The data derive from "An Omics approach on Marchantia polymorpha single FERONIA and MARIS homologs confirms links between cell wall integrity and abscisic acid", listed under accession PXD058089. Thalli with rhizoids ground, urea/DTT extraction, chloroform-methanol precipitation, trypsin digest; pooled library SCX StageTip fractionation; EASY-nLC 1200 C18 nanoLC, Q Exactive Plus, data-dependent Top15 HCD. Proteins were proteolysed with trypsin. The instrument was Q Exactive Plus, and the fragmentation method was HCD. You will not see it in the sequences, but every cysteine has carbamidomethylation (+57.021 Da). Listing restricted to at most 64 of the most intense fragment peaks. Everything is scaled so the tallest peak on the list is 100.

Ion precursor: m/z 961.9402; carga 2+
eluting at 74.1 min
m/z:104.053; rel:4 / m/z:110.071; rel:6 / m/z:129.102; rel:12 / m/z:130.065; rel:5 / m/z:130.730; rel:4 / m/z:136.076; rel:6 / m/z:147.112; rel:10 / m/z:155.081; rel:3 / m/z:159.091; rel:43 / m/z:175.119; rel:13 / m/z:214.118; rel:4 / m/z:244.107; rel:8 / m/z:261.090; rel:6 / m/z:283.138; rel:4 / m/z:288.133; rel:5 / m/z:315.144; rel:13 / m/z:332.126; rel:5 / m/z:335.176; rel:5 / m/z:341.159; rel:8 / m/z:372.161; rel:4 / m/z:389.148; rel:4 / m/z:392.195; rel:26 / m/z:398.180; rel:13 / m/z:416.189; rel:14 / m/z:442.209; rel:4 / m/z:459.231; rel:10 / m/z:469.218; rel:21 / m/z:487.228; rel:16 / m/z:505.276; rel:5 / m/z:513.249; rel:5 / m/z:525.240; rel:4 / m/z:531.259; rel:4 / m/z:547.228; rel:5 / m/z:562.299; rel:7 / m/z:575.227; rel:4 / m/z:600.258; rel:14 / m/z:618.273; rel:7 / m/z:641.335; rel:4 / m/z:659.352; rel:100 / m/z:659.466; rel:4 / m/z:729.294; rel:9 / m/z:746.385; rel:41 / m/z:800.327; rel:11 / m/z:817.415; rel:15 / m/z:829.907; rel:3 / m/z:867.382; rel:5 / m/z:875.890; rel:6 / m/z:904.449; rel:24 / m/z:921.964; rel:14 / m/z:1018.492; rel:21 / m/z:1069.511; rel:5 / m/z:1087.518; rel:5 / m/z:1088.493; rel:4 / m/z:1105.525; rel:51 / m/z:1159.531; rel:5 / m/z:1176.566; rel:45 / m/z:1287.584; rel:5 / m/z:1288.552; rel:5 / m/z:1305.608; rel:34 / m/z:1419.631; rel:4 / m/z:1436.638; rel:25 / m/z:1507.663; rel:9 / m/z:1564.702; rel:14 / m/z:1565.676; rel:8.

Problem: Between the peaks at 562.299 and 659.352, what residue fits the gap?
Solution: The two peaks differ by 97.053; this matches proline (P), residue mass 97.053.

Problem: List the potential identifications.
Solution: ATWGAMEASNSASPGLGGMK (0.99)

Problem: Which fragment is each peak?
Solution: 104.053 = immonium M | 129.102 = y_1-H2O | 147.112 = y_1 | 155.081 = b_2-H2O | 159.091 = immonium W | 244.107 = int. WG | 261.090 = int. ME | 288.133 = int. TW | 315.144 = int. WGA | 332.126 = int. AME | 335.176 = y_3 | 341.159 = b_3-H2O | 389.148 = int. GAME | 392.195 = y_4 | 398.180 = b_4-H2O | 416.189 = b_4 | 459.231 = a_5 | 469.218 = b_5-H2O | 487.228 = b_5 | 505.276 = y_5 | 513.249 = int. PGLGGM | 562.299 = y_6 | 600.258 = b_6-H2O | 618.273 = b_6 | 659.352 = y_7 | 729.294 = b_7-H2O | 746.385 = y_8 | 800.327 = b_8-H2O | 817.415 = y_9 | 867.382 = y_18-NH3²⁺ | 875.890 = y_18²⁺ | 904.449 = y_10 | 1018.492 = y_11 | 1087.518 = y_12-H2O | 1088.493 = y_12-NH3 | 1105.525 = y_12 | 1159.531 = y_13-NH3 | 1176.566 = y_13 | 1287.584 = y_14-H2O | 1305.608 = y_14 | 1419.631 = y_15-NH3 | 1436.638 = y_15 | 1507.663 = y_16 | 1564.702 = y_17

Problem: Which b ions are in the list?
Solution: b4, b5 and b6.

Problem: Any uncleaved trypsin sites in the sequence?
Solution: No site was missed.

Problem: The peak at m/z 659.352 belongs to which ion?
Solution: m/z 659.352 is assigned as y_7, that is, the last 7 residues (PGLGGMK), charge 1+.

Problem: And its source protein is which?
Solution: UBX domain-containing protein (Mp_7g13780, A0AAF6BZA8), residues 146 to 165 (not unique: other genes encoding it, 1).